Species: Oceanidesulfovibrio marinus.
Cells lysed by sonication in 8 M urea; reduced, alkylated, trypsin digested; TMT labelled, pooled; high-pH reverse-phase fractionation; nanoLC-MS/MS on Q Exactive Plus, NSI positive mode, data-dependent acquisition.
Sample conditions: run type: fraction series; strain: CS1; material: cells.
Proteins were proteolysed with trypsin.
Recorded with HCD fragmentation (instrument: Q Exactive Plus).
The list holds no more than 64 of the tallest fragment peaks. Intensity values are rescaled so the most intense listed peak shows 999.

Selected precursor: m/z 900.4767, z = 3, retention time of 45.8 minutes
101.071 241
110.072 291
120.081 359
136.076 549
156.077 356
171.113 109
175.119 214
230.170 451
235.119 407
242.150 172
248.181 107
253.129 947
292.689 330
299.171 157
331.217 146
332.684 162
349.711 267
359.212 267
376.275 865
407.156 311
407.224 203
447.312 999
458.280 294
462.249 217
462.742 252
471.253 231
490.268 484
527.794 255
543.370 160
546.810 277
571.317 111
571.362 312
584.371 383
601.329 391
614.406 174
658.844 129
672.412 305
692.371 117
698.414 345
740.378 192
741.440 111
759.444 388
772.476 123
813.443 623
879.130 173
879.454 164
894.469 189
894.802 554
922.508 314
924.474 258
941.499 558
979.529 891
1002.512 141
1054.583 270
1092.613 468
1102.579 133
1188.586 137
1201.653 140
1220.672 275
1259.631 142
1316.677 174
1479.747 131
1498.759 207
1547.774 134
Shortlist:
1. [TMT6plex]-EVLTSYGLQYDFIQDNHAK[TMT6plex], very strong, 99%
Mods: a TMT 6/10/11-plex tag on the N-terminus and a TMT 6/10/11-plex tag on K19 | Chemical formula: C117[13C]8H189N27[15N]2O37 | Calculated monoisotopic mass: 2698.4008 Da | Precursor mass error: +2.8 ppm | Explained intensity: 77% | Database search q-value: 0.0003 | Protein's organism: Oceanidesulfovibrio marinus | Precursor neutral mass: 2698.408 Da | Order taken from the database: none
Peak annotations:
mz,ion
101.071,imm. Q
110.072,imm. H
120.081,imm. F
136.076,imm. Y
171.113,int GL
230.170,intact tag
242.150,int LQ
292.689,y_3²⁺
299.171,int GLQ
331.217,a_1
349.711,y_4²⁺
359.212,b_1
376.275,y_1
407.156,int QYD
407.224,y_5²⁺
447.312,y_2
458.280,b_2
462.249,y_6-H2O²⁺
462.742,y_6-NH3²⁺
471.253,y_6²⁺
527.794,y_7²⁺
543.370,a_3
571.362,b_3
584.371,y_3
601.329,y_8²⁺
658.844,y_9²⁺
672.412,b_4
698.414,y_4
740.378,y_10²⁺
741.440,b_5-H2O
759.444,b_5
813.443,y_5
894.469,prec-H2O³⁺
894.802,prec-NH3³⁺
922.508,b_6
924.474,y_6-NH3
941.499,y_6
979.529,b_7
1054.583,y_7
1092.613,b_8
1201.653,y_8
1220.672,b_9
1316.677,y_9
1479.747,y_10
1498.759,b_11